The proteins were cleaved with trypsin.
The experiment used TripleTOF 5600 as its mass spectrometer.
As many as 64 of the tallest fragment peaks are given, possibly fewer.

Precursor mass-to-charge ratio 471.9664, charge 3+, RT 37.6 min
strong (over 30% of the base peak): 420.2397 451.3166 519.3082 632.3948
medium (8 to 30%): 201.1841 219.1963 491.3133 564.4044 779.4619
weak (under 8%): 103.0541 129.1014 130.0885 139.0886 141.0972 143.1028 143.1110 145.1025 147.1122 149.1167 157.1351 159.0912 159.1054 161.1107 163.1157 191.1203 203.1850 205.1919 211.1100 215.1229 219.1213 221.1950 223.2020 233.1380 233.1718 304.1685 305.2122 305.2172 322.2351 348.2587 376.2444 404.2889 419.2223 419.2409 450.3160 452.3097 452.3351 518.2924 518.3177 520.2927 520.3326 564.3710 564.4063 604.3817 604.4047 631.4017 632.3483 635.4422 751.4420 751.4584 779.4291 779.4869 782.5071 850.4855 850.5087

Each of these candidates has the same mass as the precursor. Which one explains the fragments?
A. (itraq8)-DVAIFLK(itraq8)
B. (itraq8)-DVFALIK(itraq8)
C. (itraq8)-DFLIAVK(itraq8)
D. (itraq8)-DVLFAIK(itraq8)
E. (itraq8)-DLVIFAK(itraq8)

(D)
Count the b and y ions that match: 5 for A, 5 for B, 2 for C, 9 for D and 4 for E.

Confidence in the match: secure, 99%
Peak annotations: [(305.2122, "whole tag"), (420.2397, "b1"), (451.3166, "y1"), (491.3133, "a2"), (519.3082, "b2"), (564.4044, "y2"), (604.4047, "a3"), (632.3948, "b3"), (635.4422, "y3"), (779.4619, "b4"), (782.5071, "y4"), (850.5087, "b5")]